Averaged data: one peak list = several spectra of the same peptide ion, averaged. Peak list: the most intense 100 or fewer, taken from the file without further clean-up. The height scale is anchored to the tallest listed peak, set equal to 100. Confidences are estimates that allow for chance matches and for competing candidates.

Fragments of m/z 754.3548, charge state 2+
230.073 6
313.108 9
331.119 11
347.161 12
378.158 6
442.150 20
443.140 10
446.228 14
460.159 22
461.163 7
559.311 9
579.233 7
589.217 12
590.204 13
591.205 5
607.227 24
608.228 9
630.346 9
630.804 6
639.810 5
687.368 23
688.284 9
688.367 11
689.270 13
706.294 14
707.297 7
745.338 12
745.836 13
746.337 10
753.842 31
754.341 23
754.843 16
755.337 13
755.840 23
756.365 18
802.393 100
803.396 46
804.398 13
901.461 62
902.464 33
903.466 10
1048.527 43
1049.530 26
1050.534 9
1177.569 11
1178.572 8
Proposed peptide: DNTEFVN[Deamidated]GAIVGDR (secure)
Calculated mass: 1506.6951 Da
Annotated peaks:
  347.161 y3
  446.228 y4
  559.311 y5
  630.346 y6
  687.368 y7
  802.393 y8
  901.461 y9
  1048.527 y10
  1177.569 y11
  639.810 y12++
  230.073 b2
  331.119 b3
  460.159 b4
  607.227 b5
  706.294 b6
  630.804 y12-H2O++
  313.108 b3-H2O
  442.150 b4-H2O
  589.217 b5-H2O
  590.204 b5-NH3
  688.284 b6-H2O
  689.270 b6-NH3
  579.233 a5
  745.338 p-H2O++
  745.836 p-NH3++
  754.341 p++
  378.158 internal-TEF
  461.163 b4 13C
  591.205 b5-NH3 13C
  608.228 b5 13C
  688.367 y7 13C
  707.297 b6 13C
  746.337 p-NH3++ 13C
  754.843 p++ 13C
  755.337 p++ 13C2
  755.840 p++ 13C3
  803.396 y8 13C
  804.398 y8 13C2
  902.464 y9 13C
  903.466 y9 13C2
  1049.530 y10 13C
  1050.534 y10 13C2
  1178.572 y11 13C

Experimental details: Source species: Zea mays. The experiment used CID for fragmentation.